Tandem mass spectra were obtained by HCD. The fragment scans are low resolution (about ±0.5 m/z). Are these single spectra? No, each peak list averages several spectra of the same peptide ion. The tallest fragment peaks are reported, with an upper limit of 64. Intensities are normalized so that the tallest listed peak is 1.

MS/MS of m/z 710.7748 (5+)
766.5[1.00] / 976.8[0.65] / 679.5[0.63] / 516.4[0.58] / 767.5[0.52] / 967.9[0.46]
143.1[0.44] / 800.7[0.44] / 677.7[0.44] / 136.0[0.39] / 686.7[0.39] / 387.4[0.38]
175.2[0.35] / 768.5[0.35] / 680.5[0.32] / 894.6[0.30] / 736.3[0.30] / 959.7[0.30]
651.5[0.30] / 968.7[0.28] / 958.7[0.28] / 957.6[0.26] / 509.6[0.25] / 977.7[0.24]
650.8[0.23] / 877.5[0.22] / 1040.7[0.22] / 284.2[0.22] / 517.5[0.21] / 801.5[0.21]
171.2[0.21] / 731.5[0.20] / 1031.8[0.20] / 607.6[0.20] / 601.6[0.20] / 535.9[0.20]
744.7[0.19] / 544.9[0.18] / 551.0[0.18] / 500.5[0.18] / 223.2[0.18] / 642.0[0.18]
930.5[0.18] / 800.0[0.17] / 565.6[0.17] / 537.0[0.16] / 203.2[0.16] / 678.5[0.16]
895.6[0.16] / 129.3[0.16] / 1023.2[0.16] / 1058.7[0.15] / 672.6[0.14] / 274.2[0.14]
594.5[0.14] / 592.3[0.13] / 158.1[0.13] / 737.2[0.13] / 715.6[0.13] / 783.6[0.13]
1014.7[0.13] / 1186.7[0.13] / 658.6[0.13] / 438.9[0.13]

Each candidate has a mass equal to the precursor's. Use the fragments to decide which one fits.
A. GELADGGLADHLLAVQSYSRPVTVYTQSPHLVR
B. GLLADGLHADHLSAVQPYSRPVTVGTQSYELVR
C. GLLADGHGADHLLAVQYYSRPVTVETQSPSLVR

B
For the b and y ions, the match counts are 7 for A, 22 for B and 7 for C.

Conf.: 0.99
Fragment assignments:
* 175.2 = y1
* 274.2 = y2
* 387.4 = y3
* 516.4 = y4
* 679.5 = y5
* 766.5 = y6
* 894.6 = y7
* 976.8 = y17(2+)
* 1040.7 = y18(2+)
* 171.2 = b2
* 284.2 = b3
* 551.0 = b11(2+)
* 607.6 = b12(2+)
* 686.7 = b14(2+)
* 736.3 = b15(2+)
* 800.0 = b16(2+)
* 877.5 = y7-NH3
* 1031.8 = y18-H2O(2+)
* 136.0 = imm Y
* 517.5 = y4+i
* 680.5 = y5+i
* 767.5 = y6+i
* 895.6 = y7+i